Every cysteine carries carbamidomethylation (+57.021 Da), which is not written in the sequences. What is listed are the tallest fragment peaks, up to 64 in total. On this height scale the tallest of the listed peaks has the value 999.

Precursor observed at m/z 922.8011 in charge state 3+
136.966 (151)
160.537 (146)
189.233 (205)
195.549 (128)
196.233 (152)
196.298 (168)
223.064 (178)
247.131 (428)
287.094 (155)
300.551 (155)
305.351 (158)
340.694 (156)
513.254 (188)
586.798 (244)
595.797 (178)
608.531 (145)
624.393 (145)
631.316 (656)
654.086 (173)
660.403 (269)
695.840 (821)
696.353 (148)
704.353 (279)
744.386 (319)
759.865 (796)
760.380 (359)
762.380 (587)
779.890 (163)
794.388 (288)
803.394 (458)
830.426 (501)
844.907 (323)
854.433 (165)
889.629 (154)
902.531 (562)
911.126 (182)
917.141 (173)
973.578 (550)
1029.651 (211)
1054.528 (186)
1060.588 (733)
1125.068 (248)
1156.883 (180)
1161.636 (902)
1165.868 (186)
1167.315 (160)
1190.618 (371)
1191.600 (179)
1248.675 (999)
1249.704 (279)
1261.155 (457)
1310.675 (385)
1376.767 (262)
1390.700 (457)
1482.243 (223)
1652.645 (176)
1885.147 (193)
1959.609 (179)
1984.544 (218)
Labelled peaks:
- 513.254: b9-H2O^2+
- 586.798: b10-H2O^2+
- 595.797: b10^2+
- 631.316: b11^2+
- 660.403: y6
- 695.840: b12^2+
- 744.386: y14-H2O^2+
- 759.865: b13^2+
- 762.380: b6
- 779.890: y15-H2O^2+
- 794.388: b14-H2O^2+
- 803.394: b14^2+
- 844.907: b15-H2O^2+
- 902.531: y8
- 917.141: precursor-NH3^3+
- 1060.588: y10
- 1161.636: y11
- 1248.675: y12
Hits:
#1 K[Succinyl]PIHADPPSFAEQSTSAEILETGIK (prob. 90%)
PTMs: succinylation on K1 | Calculated monoisotopic mass: 2765.3760 Da | Precursor mass error: +2.0 ppm | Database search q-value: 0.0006 | Protein: ATP synthase subunit beta, mitochondrial (ATP2, P00830) | Organism: Saccharomyces cerevisiae | Order not shown by the fragments: K1-D6, P7-F10, S16-A17, E18-I19, L20-K25

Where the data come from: Sample from Saccharomyces cerevisiae. Recorded for this sample: material: mitochondria (mitoplasts); genotype: wild type; extract: anti-succinyllysine enrichment. Digestion: trypsin. Spectra from LTQ Orbitrap Elite, fragmentation method HCD.